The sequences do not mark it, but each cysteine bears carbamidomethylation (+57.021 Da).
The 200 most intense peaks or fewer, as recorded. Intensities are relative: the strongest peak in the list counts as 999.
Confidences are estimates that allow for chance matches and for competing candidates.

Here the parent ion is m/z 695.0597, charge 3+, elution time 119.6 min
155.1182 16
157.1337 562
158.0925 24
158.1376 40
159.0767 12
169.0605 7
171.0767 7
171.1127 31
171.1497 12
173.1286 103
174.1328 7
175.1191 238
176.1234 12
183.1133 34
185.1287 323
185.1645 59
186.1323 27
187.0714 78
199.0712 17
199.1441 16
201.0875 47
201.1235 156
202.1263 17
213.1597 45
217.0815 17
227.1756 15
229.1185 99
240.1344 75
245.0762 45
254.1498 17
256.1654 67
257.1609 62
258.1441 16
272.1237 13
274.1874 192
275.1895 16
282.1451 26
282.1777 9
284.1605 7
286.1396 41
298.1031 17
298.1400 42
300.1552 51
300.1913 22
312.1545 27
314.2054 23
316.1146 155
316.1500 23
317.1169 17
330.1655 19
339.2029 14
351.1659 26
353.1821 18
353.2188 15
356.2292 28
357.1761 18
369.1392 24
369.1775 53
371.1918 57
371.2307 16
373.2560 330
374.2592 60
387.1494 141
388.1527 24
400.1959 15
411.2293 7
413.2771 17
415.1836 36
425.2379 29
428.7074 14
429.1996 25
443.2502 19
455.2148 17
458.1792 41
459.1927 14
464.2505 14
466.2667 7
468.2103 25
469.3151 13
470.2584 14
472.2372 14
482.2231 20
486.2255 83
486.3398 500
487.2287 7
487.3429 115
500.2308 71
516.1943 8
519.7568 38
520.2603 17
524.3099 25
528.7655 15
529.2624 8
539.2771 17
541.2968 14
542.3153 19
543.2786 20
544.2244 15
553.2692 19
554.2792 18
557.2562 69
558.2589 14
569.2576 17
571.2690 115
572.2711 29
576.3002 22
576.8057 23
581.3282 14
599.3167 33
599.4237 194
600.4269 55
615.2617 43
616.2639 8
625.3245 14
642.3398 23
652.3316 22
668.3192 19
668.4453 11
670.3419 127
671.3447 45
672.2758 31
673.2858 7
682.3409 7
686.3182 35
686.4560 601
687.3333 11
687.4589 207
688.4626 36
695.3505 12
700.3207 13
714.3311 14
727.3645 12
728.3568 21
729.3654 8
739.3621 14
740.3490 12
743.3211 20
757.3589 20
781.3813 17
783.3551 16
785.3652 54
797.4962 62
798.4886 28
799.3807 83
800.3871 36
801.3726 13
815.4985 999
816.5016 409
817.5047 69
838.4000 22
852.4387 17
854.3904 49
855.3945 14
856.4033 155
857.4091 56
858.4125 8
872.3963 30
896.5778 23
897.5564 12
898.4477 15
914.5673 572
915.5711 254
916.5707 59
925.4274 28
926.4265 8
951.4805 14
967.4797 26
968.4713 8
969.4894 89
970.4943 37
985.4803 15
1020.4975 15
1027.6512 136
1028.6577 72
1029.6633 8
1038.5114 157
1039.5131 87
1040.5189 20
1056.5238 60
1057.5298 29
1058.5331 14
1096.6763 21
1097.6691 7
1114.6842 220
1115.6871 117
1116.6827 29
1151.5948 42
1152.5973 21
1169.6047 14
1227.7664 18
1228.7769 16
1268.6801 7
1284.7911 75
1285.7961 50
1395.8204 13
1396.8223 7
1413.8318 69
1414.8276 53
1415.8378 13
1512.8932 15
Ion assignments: y1 = 175.1191, y2 = 274.1874, y3 = 373.2560, y4 = 486.3398, y5 = 599.4237, y6 = 686.4560, y7 = 815.4985, y8 = 914.5673, y9 = 1027.6512, y10 = 1114.6842, y11 = 1227.7664, y12 = 1284.7911, y13 = 1413.8318, y14 = 1512.8932, b2 = 185.1287, b3 = 256.1654, b4 = 371.1918, b5 = 500.2308, b6 = 571.2690, b7 = 670.3419, b8 = 799.3807, b9 = 856.4033, b10 = 969.4894, b11 = 1056.5238, b12 = 1169.6047, b13 = 1268.6801, y1-NH3 = 158.0925, y2-NH3 = 257.1609, y3-NH3 = 356.2292, y4-NH3 = 469.3151, y6-H2O = 668.4453, y10-H2O = 1096.6763, y13-H2O = 1395.8204, b4-H2O = 353.1821, b5-H2O = 482.2231, b7-H2O = 652.3316, b9-H2O = 838.4000, b10-H2O = 951.4805, b11-H2O = 1038.5114, b12-H2O = 1151.5948, a2 = 157.1337, a5 = 472.2372, a6 = 543.2786, int AD-CO = 159.0767, int AV = 171.1127, int VV-CO = 171.1497, int LS-CO = 173.1286, int LS-H2O = 183.1133, int LV-CO = 185.1645, int AD = 187.0714, int ES-H2O = 199.0712, int VV = 199.1441, int EA = 201.0875, int LS = 201.1235, int LV = 213.1597, int ES = 217.0815, int IL = 227.1756, int VE = 229.1185, int GLS-H2O = 240.1344, int DE = 245.0762, int GLS = 258.1441, int VEG = 286.1396, int ADE-H2O = 298.1031, int VES-H2O = 298.1400, int IAD = 300.1552, int SLV = 300.1913, int ESI-H2O = 312.1545, int LSL = 314.2054, int ADE = 316.1146, int VES = 316.1500, int ESI = 330.1655, int AVEG = 357.1761, int GLSL = 371.2307, int ADEA = 387.1494, int LSLV = 413.2771, int DEAV = 415.1836, int IADE = 429.1996, int ESIL = 443.2502, a2 isotope = 158.1376, int LS-CO isotope = 174.1328, y1 isotope = 176.1234, b2 isotope = 186.1323, int LS isotope = 202.1263, y2 isotope = 275.1895, int ADE isotope = 317.1169, y3 isotope = 374.2592, int ADEA isotope = 388.1527, y4 isotope = 487.3429, b6 isotope = 572.2711, y5 isotope = 600.4269, b7 isotope = 671.3447, y6 isotope = 687.4589, y6 2nd isotope = 688.4626, b8 isotope = 800.3871, y7 isotope = 816.5016, y7 2nd isotope = 817.5047, b9 isotope = 857.4091, b9 2nd isotope = 858.4125, y8 isotope = 915.5711, y8 2nd isotope = 916.5707, b10 isotope = 970.4943, y9 isotope = 1028.6577, y9 2nd isotope = 1029.6633, b11-H2O isotope = 1039.5131, b11-H2O 2nd isotope = 1040.5189, b11 isotope = 1057.5298, b11 2nd isotope = 1058.5331, y10 isotope = 1115.6871, y10 2nd isotope = 1116.6827, b12-H2O isotope = 1152.5973, y11 isotope = 1228.7769, y12 isotope = 1285.7961, y13-H2O isotope = 1396.8223, y13 isotope = 1414.8276, y13 2nd isotope = 1415.8378
Putative IDs:
#1 AIADEAVEGLSLVESILVVR, near certain
Modifications: none
Formula: C92H159N23O31
Calculated mass: 2082.1572 Da
Error: +0.0 ppm
Explained intensity: 85%
Protein: Acetyl-coenzyme A synthetase (acsA, Q1D030)

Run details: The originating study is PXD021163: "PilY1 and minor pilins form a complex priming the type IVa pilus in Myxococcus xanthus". This sample is of Myxococcus xanthus DK 1622 origin. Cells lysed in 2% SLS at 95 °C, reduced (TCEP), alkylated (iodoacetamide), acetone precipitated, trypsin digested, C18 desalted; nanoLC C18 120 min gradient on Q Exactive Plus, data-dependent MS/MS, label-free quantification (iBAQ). The proteins underwent trypsin digestion.